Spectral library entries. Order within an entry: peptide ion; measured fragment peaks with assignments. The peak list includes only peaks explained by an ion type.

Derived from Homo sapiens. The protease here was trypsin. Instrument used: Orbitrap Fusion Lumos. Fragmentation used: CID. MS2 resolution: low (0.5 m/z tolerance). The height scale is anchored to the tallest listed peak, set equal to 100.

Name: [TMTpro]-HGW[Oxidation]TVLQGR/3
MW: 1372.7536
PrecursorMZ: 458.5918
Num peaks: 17
175.10 4 y1
232.12 4 y2
337.40 10 y6++
342.20 4 y3-H2O
351.41 33 b3++
360.14 11 y3
392.68 17 b4-H2O++
401.71 16 b4++
442.29 25 b1
451.30 14 b5++
452.85 100 prec-H2O+++
473.27 29 y4
474.30 11 y4 M+1
499.29 8 b2
572.40 14 y5
573.36 7 y5 M+1
673.39 18 y6 or a3
Confidence in the match: probable

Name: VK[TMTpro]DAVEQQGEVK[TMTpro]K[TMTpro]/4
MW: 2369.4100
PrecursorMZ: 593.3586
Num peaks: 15
409.56 10 b5++
442.56 33 y2++
451.36 24 y1
473.91 10 b6++
475.62 7 y7+++
492.02 25 y3++
538.14 22 b7++
556.50 11 y4++
585.05 100 y5++
602.06 17 b8++
649.23 15 y6++
695.09 12 b10++
713.26 11 y7++
718.38 8 b4
777.74 16 y8++
Confidence in the match: secure

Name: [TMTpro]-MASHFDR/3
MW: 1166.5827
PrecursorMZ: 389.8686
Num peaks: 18
175.12 19 y1
287.74 53 y4++
290.23 15 y2
322.35 9 y5-H2O++
331.15 15 y5++
357.27 24 b4-H2O++
366.34 47 b4++
383.91 100 prec-H2O+++
436.28 11 b1
437.23 100 y3
438.14 13 y3 M+1
497.29 40 b6++
507.31 39 b2
574.28 18 y4
576.23 9 b3-H2O
594.32 57 b3
595.26 6 b3 M+1
661.18 7 y5
Confidence in the match: secure